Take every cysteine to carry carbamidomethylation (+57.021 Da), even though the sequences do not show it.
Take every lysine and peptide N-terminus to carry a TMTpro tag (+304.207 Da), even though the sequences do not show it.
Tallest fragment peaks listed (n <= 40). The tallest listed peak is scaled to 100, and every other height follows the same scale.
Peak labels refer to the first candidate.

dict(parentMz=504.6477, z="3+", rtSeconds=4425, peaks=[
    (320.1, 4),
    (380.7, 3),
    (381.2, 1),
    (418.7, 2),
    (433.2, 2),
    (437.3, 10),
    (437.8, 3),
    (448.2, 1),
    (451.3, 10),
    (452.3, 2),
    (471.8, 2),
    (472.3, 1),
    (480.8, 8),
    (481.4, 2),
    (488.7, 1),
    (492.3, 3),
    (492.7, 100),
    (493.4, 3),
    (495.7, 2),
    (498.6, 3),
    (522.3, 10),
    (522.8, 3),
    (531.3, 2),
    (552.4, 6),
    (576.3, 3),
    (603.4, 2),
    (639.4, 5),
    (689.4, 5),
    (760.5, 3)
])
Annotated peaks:
380.7 → b5++
437.3 → b6++
451.3 → y1
452.3 → y1 13C
471.8 → b7-H2O++
480.8 → b7++
522.3 → b8-H2O++
552.4 → y2
639.4 → y3
689.4 → b4
760.5 → b5
Leading candidate: DVIGALSTK, 0.90
Molecular formula: C55[13C]14H120N12[15N]4O20
Theoretical neutral mass: 1510.9216 Da
Explained intensity: 31%
Cleavages seen: 5 of 8
Protein match: Uncharacterized protein (KY5_6406c, A0A291QIV9)
Residues: 17-25
Protein's organism: Streptomyces formicae
Peptide ends: one end was not made by the enzyme

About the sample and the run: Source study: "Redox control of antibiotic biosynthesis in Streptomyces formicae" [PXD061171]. The sample analysed here came from Streptomyces formicae. The sample: material: whole-cell biomass; medium: SFM agar; time: 5 days growth. Cleavage enzyme: trypsin. Instrument: Orbitrap Eclipse, CID. Expect fragment mass errors of up to 0.5 m/z.